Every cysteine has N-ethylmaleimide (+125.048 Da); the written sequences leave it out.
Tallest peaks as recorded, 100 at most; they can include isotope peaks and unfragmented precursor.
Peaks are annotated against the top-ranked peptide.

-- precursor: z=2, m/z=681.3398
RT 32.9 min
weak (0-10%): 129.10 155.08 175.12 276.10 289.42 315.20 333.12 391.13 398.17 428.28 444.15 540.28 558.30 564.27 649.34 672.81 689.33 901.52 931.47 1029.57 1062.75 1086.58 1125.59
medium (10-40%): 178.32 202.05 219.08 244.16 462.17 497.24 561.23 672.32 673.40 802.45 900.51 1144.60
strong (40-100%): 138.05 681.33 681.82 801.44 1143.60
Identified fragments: 244.16 (y2 +PK); 315.20 (y3 +A); 428.28 (y4 +L); 673.40 (y7 +SSA); 801.44 (y9 +GA); 900.51 (y10 +V); 1029.57 (y11 +E); 1086.58 (y12 +G); 1143.60 (y13 +G); 219.08 (b2 +AM(ox)); 276.10 (b3 +G); 333.12 (b4 +G); 462.17 (b5 +E); 561.23 (b6 +V); 129.10 (y1-H2O); 1125.59 (y13-H2O); 155.08 (b2-CH4SO); 444.15 (b5-H2O); 497.24 (b6-CH4SO); 649.34 (parent-CH4SO++); 391.13 (internal-M(ox)GGE); 802.45 (y9 iso1); 901.52 (y10 iso1); 1144.60 (y13 iso1)
Proposed sequence: AM(ox)GGEVGASSALAPK
Assignment confidence: near certain
Modifications: oxidation on M2; Elemental formula: C56H96N16O21S; Monoisotopic mass: 1360.6657 Da; Cleavages seen: 9 of 14; Observed mass: 1360.665 Da

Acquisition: Organisms in this study: Yarrowia lipolytica and Rhodotorula toruloides. Conditions of this sample: strain: IFO0880; material: cells; method: label-free data-dependent acquisition, Orbitrap Fusion Lumos. The peptides come from proteins digested with trypsin. Fragmentation | HCD.